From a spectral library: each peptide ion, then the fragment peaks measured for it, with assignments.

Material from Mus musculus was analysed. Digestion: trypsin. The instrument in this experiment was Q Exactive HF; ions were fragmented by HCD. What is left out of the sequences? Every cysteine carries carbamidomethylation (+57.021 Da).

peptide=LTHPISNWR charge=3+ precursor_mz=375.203
(120.081, 426) (129.102, 88) (147.112, 51) (158.092, 121)(y1-NH3) (159.091, 62)(Imm-W) (166.061, 174)
(167.093, 110) (172.115, 109) (175.118, 708)(y1) (183.148, 156) (195.087, 192) (199.180, 782)
(211.118, 53) (213.134, 207) (217.136, 231) (219.149, 164) (222.086, 97) (223.155, 58)
(227.175, 92) (235.118, 303) (239.113, 308) (251.149, 83) (261.635, 51) (261.661, 509)
(271.176, 63) (276.166, 55) (288.202, 204) (361.196, 52)(y2) (389.248, 133) (425.210, 68)
(425.264, 337) (499.298, 84) (503.292, 389) (505.297, 140) (522.321, 1000) (541.346, 58)
(562.272, 140)(y4) (650.359, 107) (755.387, 52)(y6-NH3) (772.407, 404)(y6)
Certainty: 0.98

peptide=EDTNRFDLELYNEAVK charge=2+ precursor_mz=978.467
(129.102, 502)(y1-H2O) (130.086, 452)(y1-NH3) (136.075, 685)(Imm-Y) (147.112, 800)(y1) (175.119, 141) (216.097, 138)(internal TN)
(217.081, 191)(a2) (244.093, 407)(internal NE) (246.181, 610)(y2) (278.113, 268)(internal YN) (315.130, 272)(internal NEA) (317.218, 506)(y3)
(407.155, 214)(internal YNE) (446.262, 249)(y4) (470.271, 269) (560.303, 236)(y5) (560.749, 254)(b9²⁺) (617.288, 280)(b10²⁺)
(723.367, 227)(y6) (755.842, 167)(b12²⁺) (820.365, 423)(b13²⁺) (836.448, 163)(y7) (856.431, 503)(y14²⁺) (878.361, 526)(b7)
(969.462, 331)(precursor-H2O²⁺) (991.448, 280)(b8) (1037.452, 145) (1078.575, 153)(y9) (1102.483, 135)(b9-H2O) (1120.486, 954)(b9)
(1205.580, 150)(a10) (1233.573, 1000)(b10) (1368.653, 161) (1396.637, 633)(b11) (1510.679, 222)(b12) (1611.738, 183)
(1639.718, 432)(b13) (1710.760, 464)(b14) (1781.843, 229) (1809.834, 287)(b15)
Certainty: 0.99